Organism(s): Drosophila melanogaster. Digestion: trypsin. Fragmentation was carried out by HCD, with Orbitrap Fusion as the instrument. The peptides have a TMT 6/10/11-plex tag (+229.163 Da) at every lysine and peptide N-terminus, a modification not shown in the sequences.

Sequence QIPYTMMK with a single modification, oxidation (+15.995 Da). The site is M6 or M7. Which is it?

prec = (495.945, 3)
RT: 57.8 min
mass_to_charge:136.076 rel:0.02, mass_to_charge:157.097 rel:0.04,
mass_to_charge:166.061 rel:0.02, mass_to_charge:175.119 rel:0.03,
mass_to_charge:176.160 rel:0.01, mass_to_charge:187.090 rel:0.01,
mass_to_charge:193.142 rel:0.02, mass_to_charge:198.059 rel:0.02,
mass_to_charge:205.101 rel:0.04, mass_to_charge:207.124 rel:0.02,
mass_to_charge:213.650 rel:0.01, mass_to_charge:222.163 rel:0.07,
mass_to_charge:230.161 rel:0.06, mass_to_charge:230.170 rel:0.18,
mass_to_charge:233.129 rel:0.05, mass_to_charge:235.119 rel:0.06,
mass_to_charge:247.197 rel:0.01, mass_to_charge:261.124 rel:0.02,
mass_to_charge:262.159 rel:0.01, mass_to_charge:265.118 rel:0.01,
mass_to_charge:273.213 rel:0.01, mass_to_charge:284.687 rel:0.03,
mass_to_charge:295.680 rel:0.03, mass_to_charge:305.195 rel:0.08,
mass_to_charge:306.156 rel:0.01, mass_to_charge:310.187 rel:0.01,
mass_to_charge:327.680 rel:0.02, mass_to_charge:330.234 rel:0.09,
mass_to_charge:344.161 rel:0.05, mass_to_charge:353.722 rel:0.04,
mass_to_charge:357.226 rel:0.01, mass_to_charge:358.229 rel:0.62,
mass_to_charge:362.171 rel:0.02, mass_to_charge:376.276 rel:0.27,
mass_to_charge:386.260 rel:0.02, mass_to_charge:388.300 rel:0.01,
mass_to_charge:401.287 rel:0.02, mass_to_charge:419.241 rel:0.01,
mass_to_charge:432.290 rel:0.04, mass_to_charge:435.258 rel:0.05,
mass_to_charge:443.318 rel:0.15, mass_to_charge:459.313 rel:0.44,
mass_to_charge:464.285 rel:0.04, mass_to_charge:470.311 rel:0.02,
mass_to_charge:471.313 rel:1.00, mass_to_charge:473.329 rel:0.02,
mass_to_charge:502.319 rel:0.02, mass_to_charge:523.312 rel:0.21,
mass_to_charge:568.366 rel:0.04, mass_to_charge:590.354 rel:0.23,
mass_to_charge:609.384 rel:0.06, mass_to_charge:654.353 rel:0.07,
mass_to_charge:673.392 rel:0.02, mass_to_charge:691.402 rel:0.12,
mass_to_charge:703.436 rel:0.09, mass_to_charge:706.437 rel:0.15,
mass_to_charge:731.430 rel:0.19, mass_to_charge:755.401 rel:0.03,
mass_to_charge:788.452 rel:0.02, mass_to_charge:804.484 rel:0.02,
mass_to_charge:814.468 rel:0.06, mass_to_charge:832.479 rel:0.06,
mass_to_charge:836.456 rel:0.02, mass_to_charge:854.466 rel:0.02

The signal assigned to y2++ at 262.159 and y2+ at 523.312 is compatible with M7 and not with M6. Modification site M7, peptide QIPYTMM(+15.99)K.

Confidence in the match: 99%
Explained peaks: y1+ +K = 376.276; y2+ +M(+15.99) = 523.312; y2++ = 262.159; y3+ +M = 654.353; y3++ = 327.680; y4+ +T = 755.401; b1+ +Q = 358.229; b2+ +I = 471.313; b3+ +P = 568.366; b4+ +Y = 731.430; b5+ +T = 832.479; y2-CH4SO+ = 459.313; y2-CH4SO++ = 230.161; y3-CH4SO+ = 590.354; y3-CH4SO++ = 295.680; y4-CH4SO+ = 691.402; y5-CH4SO+ = 854.466; b5-H2O+ = 814.468; a1+ = 330.234; a2+ = 443.318; a4+ = 703.436; a5+ = 804.484; internal PY-CO = 233.129; internal PY = 261.124; internal YT = 265.118; internal PYT-H2O = 344.161; internal PYT = 362.171; Y immonium = 136.076; cleaved tag = 230.170